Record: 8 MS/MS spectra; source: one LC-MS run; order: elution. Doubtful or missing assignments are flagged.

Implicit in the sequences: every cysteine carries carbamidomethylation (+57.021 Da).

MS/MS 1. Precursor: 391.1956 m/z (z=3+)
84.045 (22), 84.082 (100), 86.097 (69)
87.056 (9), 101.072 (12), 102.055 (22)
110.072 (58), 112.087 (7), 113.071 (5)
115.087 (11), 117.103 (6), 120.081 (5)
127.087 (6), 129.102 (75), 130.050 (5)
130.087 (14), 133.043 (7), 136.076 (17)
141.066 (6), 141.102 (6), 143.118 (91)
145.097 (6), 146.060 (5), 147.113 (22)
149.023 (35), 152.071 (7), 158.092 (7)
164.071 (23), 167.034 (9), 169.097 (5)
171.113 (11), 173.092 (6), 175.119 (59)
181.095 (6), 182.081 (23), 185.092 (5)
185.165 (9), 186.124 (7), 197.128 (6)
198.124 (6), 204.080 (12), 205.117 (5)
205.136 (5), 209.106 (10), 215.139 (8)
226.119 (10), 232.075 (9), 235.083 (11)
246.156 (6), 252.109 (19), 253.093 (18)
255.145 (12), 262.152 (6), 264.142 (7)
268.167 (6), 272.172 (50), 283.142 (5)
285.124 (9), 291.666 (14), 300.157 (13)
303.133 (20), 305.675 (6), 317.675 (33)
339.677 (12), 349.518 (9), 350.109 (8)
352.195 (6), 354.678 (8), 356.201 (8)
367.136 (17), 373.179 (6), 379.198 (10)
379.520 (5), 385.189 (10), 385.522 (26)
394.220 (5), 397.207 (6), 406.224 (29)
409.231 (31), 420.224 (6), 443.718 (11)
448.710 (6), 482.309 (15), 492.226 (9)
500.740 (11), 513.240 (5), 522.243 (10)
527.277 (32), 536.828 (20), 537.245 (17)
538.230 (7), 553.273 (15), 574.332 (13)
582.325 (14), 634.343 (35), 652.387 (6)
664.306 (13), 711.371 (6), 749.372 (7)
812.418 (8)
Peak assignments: y1 +R at 175.119 | y2 +P at 272.172 | y3 +H at 409.231 | y3 2+ at 205.117 | y5 +PQ at 634.343 | y5 2+ at 317.675 | y6 +D at 749.372 | y7 2+ +H at 443.718 | y8 2+ +N at 500.740 | b2 +GI at 171.113 | b5 +NHD at 537.245 | y1-NH3 at 158.092 | y2-NH3 at 255.145 | y8-NH3 2+ at 492.226 | a2 at 143.118 | precursor-NH3 3+ at 385.189 | internal-NHD at 367.136 | imm. Q-NH3 at 84.045 | imm. L/I at 86.097 | imm. N at 87.056 | imm. Q at 101.072 | imm. H at 110.072 | imm. R-NH3 at 112.087 | precursor-NH3 3+ M+1 at 385.522
Candidate sequences:
#1 GINHDPQHPR via the M+1 peak (90%)
Share of listed intensity explained: 40%; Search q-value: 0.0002

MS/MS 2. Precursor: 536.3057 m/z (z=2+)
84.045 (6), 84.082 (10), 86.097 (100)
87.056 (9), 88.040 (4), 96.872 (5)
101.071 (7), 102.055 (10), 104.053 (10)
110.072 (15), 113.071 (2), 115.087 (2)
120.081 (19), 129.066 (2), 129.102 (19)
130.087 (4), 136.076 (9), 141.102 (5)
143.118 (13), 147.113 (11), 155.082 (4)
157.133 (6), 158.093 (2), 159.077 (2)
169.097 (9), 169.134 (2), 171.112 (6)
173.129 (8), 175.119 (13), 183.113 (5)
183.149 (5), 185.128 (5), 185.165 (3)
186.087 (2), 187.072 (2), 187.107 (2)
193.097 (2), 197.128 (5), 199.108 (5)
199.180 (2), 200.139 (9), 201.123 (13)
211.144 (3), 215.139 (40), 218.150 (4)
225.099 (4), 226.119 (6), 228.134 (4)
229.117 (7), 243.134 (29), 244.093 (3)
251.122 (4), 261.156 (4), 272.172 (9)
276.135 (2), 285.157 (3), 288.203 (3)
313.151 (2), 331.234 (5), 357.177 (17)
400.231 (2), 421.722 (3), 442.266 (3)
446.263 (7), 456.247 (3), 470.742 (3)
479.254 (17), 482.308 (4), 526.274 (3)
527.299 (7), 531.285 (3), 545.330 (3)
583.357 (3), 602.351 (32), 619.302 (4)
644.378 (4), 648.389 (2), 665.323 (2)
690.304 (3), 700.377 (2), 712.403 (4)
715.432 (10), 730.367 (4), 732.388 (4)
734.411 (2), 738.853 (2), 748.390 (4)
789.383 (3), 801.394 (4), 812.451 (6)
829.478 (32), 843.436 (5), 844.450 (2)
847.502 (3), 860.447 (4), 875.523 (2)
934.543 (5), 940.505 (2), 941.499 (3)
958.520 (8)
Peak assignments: y1 +K at 147.113 | y2 +A at 218.150 | y3 +L at 331.234 | y4 +D at 446.263 | y5 +V at 545.330 | y6 +G at 602.351 | y7 +L at 715.432 | y8 +N at 829.478 | y9 +E at 958.520 | b2 +LE at 243.134 | b3 +N at 357.177 | y1-H2O at 129.102 | y1-NH3 at 130.087 | y2-H2O at 200.139 | y2-NH3 at 201.123 | y8-NH3 at 812.451 | y9-H2O at 940.505 | y9-NH3 at 941.499 | a2 at 215.139 | precursor-H2O 2+ at 527.299 | internal-LG-CO at 143.118 | internal-LA-CO at 157.133 | internal-LG at 171.112 | internal-LA at 185.128 | internal-NL at 228.134 | internal-DL at 229.117 | internal-EN at 244.093 | internal-NLG at 285.157 | imm. E-H2O at 84.045 | imm. K-NH3 at 84.082 | imm. L/I at 86.097 | imm. N at 87.056 | imm. D at 88.040 | imm. E at 102.055
Candidate sequences:
#1 LENLGVDLAK (99%)
Share of listed intensity explained: 60%; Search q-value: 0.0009; Termini: one end was not made by the enzyme

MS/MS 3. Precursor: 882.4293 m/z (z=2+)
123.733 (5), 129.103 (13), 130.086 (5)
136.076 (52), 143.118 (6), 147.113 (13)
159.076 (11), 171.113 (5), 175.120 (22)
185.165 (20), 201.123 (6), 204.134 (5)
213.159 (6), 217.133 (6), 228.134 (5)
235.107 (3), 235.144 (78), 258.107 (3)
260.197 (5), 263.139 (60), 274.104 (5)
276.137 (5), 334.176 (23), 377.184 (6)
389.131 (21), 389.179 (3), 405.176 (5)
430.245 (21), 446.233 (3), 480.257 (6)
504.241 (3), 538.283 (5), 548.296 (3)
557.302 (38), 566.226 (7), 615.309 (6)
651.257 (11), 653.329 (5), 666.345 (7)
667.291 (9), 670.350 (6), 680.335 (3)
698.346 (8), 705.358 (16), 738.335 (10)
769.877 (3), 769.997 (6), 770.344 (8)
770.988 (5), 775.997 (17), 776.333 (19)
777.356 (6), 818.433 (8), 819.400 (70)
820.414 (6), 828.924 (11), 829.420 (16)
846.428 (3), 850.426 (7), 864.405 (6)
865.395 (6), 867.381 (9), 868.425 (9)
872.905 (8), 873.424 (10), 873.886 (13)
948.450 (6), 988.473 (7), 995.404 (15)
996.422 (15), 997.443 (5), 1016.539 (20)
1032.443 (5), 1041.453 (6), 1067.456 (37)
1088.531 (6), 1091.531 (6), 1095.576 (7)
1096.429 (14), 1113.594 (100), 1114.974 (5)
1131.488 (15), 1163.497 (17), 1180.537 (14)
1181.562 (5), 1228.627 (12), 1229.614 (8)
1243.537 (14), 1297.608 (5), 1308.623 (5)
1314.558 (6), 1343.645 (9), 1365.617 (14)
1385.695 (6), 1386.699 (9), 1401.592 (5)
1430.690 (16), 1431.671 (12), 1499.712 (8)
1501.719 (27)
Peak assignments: y1 +K at 147.113 | y5 at 705.358 | y6 +I at 818.433 | y8 +PT at 1016.539 | y9 +P at 1113.594 | y9 2+ at 557.302 | y10 +D at 1228.627 | y11 +D at 1343.645 | y12 +S at 1430.690 | y13 +A at 1501.719 | b2 +YV at 263.139 | b3 +A at 334.176 | b6 +SDD at 651.257 | y1-H2O at 129.103 | y1-NH3 at 130.086 | y3-H2O at 430.245 | y9-H2O at 1095.576 | y9-H2O 2+ at 548.296 | a2 at 235.144 | precursor-H2O 2+ at 873.424 | internal-ASD at 274.104 | internal-ASDD at 389.131 | internal-PPTIEQ at 666.345 | imm. Y at 136.076
Candidate sequences:
#1 YVASDDPPTIEQW(+15.99)VK (70%)

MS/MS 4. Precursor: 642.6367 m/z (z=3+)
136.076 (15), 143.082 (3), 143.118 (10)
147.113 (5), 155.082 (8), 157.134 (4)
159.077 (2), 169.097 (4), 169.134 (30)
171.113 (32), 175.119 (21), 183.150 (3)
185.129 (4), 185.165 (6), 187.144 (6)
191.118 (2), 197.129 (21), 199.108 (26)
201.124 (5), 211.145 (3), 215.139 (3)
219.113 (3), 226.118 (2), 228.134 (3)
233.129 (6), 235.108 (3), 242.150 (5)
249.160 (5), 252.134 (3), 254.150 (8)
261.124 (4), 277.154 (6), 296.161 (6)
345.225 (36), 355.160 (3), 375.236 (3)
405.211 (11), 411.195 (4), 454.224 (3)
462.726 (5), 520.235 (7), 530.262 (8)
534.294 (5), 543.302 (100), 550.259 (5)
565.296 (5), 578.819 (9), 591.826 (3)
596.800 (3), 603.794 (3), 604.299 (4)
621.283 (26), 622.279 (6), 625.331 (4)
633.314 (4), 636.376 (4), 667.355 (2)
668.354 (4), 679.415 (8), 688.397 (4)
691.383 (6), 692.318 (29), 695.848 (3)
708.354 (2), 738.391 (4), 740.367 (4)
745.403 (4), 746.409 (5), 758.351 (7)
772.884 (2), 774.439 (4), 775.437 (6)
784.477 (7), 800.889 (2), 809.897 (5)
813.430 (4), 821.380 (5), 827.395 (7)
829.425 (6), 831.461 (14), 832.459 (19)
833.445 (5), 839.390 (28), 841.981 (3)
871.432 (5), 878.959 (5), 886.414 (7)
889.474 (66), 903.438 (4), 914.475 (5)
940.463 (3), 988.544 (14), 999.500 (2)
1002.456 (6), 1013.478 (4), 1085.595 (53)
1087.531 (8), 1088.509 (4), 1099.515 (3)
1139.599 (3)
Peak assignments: -
Candidate sequences: no reliable match

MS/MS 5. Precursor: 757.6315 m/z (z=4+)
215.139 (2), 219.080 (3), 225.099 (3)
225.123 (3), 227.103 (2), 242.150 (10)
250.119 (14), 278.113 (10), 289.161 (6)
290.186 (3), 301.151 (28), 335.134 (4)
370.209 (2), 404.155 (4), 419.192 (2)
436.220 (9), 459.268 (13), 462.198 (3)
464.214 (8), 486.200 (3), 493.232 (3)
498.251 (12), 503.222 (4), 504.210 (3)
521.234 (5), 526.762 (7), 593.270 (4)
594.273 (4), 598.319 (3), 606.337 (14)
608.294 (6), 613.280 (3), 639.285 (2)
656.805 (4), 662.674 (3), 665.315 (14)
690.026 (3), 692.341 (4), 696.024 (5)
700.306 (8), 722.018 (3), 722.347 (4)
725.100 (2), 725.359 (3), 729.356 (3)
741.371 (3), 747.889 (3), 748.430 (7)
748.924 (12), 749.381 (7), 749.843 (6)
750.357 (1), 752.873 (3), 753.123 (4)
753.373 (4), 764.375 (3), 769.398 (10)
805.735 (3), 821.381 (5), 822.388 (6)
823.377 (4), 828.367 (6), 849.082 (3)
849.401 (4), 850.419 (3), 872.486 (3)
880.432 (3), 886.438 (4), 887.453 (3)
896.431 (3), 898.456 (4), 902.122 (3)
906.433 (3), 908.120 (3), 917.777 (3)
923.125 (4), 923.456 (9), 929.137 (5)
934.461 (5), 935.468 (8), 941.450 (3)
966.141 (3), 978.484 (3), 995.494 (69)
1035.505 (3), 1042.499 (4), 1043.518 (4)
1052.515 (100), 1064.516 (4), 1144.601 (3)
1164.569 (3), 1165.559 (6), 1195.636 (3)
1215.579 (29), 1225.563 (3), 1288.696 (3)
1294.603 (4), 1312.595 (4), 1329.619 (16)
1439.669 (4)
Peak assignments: y4 at 613.280 | y5 +S at 700.306 | y6 +Q at 828.367 | y7 +L at 941.450 | y8 +T at 1042.499 | y19 3+ at 805.735 | y21 3+ +LE at 886.438 | b2 +LQ at 242.150 | b3 +Q at 370.209 | b17 3+ at 696.024 | b2-NH3 at 225.123 | precursor-H2O 4+ at 752.873 | precursor-NH3 4+ at 753.123 | precursor-NH3 4+ M+1 at 753.373
Candidate sequences:
#1 LQQLEHELQTLKQEHETLQSQYM(+15.99)R via the M+1 peak (90%)
Share of listed intensity explained: 9%; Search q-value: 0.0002

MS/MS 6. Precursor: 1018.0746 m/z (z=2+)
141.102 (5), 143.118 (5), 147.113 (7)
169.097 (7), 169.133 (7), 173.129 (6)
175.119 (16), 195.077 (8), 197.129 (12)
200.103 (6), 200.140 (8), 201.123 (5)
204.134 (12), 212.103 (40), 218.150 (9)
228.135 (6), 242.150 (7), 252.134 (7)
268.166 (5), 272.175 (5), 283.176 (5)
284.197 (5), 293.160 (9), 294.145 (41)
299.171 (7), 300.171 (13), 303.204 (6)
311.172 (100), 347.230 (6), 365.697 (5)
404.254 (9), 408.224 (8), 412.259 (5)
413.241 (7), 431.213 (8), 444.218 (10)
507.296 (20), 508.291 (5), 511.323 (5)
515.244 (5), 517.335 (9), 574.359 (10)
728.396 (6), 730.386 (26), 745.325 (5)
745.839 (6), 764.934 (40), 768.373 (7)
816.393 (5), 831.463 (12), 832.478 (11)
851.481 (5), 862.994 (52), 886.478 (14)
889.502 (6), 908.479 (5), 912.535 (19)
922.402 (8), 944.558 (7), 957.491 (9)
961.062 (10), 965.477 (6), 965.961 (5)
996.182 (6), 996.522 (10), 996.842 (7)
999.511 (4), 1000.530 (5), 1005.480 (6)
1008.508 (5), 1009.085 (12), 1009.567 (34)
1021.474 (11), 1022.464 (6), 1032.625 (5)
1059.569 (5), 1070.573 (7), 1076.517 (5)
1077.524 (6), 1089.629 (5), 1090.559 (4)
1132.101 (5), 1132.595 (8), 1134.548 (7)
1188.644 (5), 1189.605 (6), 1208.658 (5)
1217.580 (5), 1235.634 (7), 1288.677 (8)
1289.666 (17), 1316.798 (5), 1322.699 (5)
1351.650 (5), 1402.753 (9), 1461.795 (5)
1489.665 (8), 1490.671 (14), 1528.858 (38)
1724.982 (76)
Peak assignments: -
Candidate sequences: unassigned

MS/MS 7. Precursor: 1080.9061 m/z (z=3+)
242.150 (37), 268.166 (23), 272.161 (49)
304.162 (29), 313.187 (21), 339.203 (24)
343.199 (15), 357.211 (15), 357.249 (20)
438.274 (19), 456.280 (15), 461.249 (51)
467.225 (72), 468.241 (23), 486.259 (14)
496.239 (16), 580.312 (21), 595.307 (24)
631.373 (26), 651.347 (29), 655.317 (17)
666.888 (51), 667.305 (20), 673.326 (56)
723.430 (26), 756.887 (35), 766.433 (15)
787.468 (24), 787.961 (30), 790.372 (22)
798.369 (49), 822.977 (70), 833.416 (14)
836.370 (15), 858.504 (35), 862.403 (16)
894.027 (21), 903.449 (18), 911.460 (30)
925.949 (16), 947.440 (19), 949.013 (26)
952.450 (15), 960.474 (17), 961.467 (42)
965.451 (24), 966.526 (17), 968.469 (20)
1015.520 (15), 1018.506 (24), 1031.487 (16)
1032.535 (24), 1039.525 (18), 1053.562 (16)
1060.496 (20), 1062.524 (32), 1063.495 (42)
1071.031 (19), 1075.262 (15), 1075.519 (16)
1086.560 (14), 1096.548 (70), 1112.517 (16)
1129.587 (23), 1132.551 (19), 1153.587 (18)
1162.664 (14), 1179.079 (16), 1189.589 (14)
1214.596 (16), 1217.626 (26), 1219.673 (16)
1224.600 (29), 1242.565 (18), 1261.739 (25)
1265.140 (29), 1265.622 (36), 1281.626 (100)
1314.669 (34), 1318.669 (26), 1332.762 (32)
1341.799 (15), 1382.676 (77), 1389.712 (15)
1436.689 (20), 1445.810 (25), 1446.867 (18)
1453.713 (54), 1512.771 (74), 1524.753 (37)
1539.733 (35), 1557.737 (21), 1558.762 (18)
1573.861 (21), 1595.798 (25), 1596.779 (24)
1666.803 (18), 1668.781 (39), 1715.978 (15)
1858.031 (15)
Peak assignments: y2 +ER at 304.162 | y3 +Y at 467.225 | y4 +L at 580.312 | y5 +A at 651.347 | y6 +M(+15.99) at 798.369 | y7 +L at 911.460 | y8 +Q at 1039.525 | y9 +G at 1096.548 | y10 +Q at 1224.600 | y11 +G at 1281.626 | y12 +T at 1382.676 | y13 +A at 1453.713 | y14 +A at 1524.753 | y15 +A at 1595.798 | y16 +A at 1666.803 | b2 +LQ at 242.150 | b10 at 1162.664 | b11 +V at 1261.739 | b11 2+ at 631.373 | b12 +A at 1332.762 | b12 2+ at 666.888 | b13 2+ +L at 723.430 | b14 2+ +Q at 787.468 | b15 2+ +A at 822.977 | b16 +A at 1715.978 | b16 2+ at 858.504 | b17 2+ +A at 894.027 | b18 +A at 1858.031 | y11-CH4SO at 1217.626 | y12-CH4SO at 1318.669 | y13-CH4SO at 1389.712 | y13-NH3 at 1436.689 | internal-ALQ at 313.187 | internal-QLP at 339.203
Candidate sequences:
#1 LQLPQRPETVVALQAAAATGQGQLM(+15.99)ALYER via the M+1 peak (90%)
Share of listed intensity explained: 44%; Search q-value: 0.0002

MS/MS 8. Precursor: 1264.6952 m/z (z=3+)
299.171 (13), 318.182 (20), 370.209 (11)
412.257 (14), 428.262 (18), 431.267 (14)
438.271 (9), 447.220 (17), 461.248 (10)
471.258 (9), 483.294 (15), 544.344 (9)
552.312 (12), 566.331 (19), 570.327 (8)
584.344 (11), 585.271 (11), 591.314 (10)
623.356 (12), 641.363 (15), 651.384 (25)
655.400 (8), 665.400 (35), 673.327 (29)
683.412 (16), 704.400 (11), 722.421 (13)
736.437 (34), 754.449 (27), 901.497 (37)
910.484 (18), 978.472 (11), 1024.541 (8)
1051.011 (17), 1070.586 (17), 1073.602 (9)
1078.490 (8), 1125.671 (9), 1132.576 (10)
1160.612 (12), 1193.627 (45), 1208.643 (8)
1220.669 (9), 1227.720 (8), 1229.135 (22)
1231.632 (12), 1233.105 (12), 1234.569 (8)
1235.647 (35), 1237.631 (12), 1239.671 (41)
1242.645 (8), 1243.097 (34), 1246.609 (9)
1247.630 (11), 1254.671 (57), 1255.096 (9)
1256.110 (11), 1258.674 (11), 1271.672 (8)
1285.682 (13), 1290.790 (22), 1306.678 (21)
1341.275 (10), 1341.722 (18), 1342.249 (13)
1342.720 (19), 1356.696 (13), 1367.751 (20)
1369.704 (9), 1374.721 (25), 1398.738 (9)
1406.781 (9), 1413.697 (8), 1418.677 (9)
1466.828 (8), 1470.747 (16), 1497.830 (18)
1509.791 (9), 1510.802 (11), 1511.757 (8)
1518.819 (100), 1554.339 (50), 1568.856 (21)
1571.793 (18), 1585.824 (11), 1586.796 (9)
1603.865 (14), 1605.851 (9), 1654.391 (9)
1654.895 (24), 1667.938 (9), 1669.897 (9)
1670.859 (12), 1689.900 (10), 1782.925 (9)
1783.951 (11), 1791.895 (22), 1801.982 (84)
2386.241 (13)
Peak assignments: y10 at 1070.586 | y12 +PS at 1254.671 | y13 +L at 1367.751 | y14 +V at 1466.828 | y17 +PHT at 1801.982 | y17 2+ at 901.497 | y22 at 2386.241 | y22 2+ at 1193.627 | y23 2+ +A at 1229.135 | y24 2+ +L at 1285.682 | y25 2+ +L at 1342.249 | y28 2+ +PQQ at 1518.819 | y29 2+ +A at 1554.339 | y30 2+ +V at 1603.865 | y31 2+ +T at 1654.391 | y32 2+ +A at 1689.900 | b4 at 412.257 | b5 +A at 483.294 | b6 +T at 584.344 | b7 +V at 683.412 | b8 +A at 754.449 | y12-NH3 at 1237.631 | y17-H2O at 1783.951 | y28-H2O 2+ at 1509.791 | b6-H2O at 566.331 | b7-H2O at 665.400 | b8-H2O at 736.437 | internal-GIQ at 299.171 | internal-QQL at 370.209 | internal-PCLVD at 585.271 | internal-PQQLLA at 651.384 | y31 2+ M+1 at 1654.895
Candidate sequences:
#1 LGIQATVAPQQLLAPCLVDPHTVLPSPISGPTETIR via the M+2 peak (90%)
Share of listed intensity explained: 47%; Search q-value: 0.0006

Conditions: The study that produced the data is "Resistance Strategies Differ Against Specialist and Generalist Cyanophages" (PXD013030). Sample conditions: organism: Synechococcus; treatment: cyanophage infection. Digestion enzyme: trypsin. The mass spectrometer used was Q Exactive, with HCD as the fragmentation method.